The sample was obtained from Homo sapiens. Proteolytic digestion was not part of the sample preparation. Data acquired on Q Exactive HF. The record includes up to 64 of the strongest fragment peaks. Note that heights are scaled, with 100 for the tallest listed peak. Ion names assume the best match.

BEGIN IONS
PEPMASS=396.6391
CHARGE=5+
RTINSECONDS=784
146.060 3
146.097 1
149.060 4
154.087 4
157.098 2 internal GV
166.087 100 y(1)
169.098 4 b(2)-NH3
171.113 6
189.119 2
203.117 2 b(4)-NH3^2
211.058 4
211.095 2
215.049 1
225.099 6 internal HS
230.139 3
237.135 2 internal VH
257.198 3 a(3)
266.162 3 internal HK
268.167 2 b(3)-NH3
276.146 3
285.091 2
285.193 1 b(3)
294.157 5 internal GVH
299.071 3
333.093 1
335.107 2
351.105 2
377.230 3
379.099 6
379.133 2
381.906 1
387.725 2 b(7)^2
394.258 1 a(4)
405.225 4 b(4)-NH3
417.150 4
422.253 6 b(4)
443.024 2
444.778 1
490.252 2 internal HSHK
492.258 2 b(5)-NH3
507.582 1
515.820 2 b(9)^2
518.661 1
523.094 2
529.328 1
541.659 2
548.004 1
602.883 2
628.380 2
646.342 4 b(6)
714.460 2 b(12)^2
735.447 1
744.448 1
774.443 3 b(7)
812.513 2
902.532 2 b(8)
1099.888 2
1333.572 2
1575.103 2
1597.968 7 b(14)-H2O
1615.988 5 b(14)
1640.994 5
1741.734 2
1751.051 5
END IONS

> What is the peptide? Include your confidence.
1. KGVHSHKKKKIRTSPTF - 0.99

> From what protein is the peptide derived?
Large ribosomal subunit protein uL23 (RPL23A, P62750), residues 30 to 46.

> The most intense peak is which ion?
m/z 166.087 is labelled y(1), which refers to the last residue (F), charge 1+.

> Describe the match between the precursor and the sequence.
theoretical_mz=396.6390; error=+0.1 ppm.